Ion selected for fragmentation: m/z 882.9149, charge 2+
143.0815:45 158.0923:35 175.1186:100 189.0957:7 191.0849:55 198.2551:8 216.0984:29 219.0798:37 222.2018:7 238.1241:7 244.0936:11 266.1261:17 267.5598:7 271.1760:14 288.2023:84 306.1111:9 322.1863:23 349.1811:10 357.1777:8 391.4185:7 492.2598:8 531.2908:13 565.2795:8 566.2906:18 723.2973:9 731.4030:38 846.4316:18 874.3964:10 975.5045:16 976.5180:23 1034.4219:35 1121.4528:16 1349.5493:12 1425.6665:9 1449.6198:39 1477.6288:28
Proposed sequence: SMSQAEREDSINEIR
Conf.: almost certain, 99%
Close rivals: n/a
Molecular formula: C69H117N23O29S; Calculated mass: 1763.8108 Da; Matched intensity: 73%; Backbone bonds with an ion: 9 of 14; Species: Chlamydomonas reinhardtii
Assignments:
  158.0923 y1-NH3+
  175.1186 y1+
  191.0849 a2+
  216.0984 int. SQ
  219.0798 b2+
  244.0936 int. NE
  271.1760 y2-NH3+
  288.2023 y2+
  306.1111 b3+
  357.1777 int. INE
  531.2908 y4+
  566.2906 y9++
  731.4030 y6+
  846.4316 y7+
  874.3964 precursor-NH3++
  1034.4219 b9+
  1121.4528 b10+
  1449.6198 a13+
  1477.6288 b13+

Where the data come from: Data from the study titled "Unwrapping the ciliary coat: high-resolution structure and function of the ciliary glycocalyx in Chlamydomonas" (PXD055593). Sample from Chlamydomonas reinhardtii. Sample conditions: strain: M32; genotype: wild type; material: isolated cilia. The protease used was trypsin. Fragment spectra were generated by HCD and measured on Q Exactive HF.